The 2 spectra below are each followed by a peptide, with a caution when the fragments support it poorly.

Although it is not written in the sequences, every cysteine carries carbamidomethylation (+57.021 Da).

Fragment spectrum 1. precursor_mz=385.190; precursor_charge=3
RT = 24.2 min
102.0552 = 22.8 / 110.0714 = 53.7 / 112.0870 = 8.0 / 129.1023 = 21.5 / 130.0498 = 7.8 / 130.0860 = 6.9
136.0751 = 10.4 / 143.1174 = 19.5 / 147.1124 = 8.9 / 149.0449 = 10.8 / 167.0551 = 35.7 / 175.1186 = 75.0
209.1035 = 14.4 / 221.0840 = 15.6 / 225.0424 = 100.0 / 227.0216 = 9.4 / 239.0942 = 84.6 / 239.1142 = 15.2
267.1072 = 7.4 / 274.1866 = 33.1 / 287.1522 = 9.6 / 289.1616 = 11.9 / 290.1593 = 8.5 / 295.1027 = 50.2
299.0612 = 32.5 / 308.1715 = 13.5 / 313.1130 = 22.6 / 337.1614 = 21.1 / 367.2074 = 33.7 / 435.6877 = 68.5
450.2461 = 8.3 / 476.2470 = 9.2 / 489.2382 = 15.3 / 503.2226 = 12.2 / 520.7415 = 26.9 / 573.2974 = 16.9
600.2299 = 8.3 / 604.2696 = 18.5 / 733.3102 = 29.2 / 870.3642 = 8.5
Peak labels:
* 175.1186 = y1 +R
* 289.1616 = y2 +N
* 489.2382 = y4 +AQ[Deamidated]
* 604.2696 = y5 +D
* 733.3102 = y6 +E
* 870.3642 = y7 +H
* 435.6877 = y7²⁺
* 520.7415 = y9²⁺ +GI
* 143.1174 = a2
* 308.1715 = int(GIH)
* 102.0552 = imm(E)
* 110.0714 = imm(H)
* 112.0870 = imm(R-NH3)
Likeliest peptide: LGIHEDAQ[Deamidated]NR, probability 70% / LGIHEDAQN[Deamidated]R, probability 25%
Too few site-determining ions to place the modification firmly.

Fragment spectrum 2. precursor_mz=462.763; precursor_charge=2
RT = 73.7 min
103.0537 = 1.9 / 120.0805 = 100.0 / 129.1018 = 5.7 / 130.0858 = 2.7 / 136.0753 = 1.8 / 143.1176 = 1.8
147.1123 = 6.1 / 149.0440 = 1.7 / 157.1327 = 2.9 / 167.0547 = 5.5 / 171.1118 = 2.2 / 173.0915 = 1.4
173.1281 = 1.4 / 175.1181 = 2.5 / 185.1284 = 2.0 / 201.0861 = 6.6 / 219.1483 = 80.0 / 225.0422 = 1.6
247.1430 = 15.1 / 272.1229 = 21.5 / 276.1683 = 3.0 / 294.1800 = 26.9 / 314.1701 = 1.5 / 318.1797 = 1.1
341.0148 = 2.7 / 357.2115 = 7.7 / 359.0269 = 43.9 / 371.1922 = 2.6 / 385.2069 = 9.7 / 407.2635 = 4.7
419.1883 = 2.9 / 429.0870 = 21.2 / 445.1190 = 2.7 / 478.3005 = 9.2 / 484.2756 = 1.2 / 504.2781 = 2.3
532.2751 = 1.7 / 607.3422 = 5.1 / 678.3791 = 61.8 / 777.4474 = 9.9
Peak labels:
* 147.1123 = y1 +K
* 294.1800 = y2 +F
* 407.2635 = y3 +I
* 478.3005 = y4 +A
* 607.3422 = y5 +E
* 678.3791 = y6 +A
* 777.4474 = y7 +V
* 247.1430 = b2 +FV
* 318.1797 = b3 +A
* 129.1018 = y1-H2O
* 130.0858 = y1-NH3
* 276.1683 = y2-H2O
* 219.1483 = a2
* 143.1176 = int(VA-CO)
* 157.1327 = int(AI-CO)
* 171.1118 = int(VA)
* 173.0915 = int(AE-CO)
* 185.1284 = int(AI)
* 201.0861 = int(AE)
* 272.1229 = int(AEA)
* 314.1701 = int(EAI)
* 371.1922 = int(VAEA)
* 385.2069 = int(AEAI)
* 120.0805 = imm(F)
Likeliest peptide: FVAEAIFK, probability 50% / FVAEALFK, probability 50%
Leucine and isoleucine cannot be told apart here.

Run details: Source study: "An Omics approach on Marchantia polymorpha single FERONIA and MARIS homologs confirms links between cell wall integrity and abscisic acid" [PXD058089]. Sample organism: Marchantia polymorpha. The sample: run type: fraction series; material: thallus with rhizoids; pooled conditions: Tak-1, Tak-2, Mpfer-1, Mpmri-1; extract: strong cation exchange fractionation; fraction: SCX fraction 8. enzyme=trypsin. Data were collected with HCD fragmentation on Q Exactive Plus.